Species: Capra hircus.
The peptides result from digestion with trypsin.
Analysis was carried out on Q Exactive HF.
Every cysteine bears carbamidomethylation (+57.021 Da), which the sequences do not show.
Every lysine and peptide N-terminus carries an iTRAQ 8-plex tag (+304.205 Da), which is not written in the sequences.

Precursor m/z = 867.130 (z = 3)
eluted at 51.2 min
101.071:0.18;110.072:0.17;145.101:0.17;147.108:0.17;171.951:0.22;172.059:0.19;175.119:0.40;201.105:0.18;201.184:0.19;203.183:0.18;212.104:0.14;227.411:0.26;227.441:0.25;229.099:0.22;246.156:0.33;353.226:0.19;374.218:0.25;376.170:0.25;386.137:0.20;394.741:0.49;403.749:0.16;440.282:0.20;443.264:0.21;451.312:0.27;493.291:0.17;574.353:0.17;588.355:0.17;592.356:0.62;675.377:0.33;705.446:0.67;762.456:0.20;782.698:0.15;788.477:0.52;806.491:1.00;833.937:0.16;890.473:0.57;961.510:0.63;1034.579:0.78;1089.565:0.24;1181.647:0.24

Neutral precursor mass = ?
Subtract 1.00728 from the m/z and multiply the result by 3: 2598.368 Da.

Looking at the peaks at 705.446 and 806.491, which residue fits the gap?
The spacing comes out at 101.045. That corresponds to threonine (T), residue mass 101.048.

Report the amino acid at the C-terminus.
That is arginine (R).

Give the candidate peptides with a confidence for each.
STVLTPMFVETQASQSTLQAR 99%

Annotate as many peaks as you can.
101.071 → imm Q
175.119 → y1
201.105 → PM-CO internal
229.099 → PM internal
246.156 → y2
374.218 → y3
376.170 → PMF internal
493.291 → b2
574.353 → b3-H2O
588.355 → y5
592.356 → b3
675.377 → y6
705.446 → b4
788.477 → b5-H2O
806.491 → b5
890.473 → y8
961.510 → y9
1034.579 → b7
1089.565 → y10
1181.647 → b8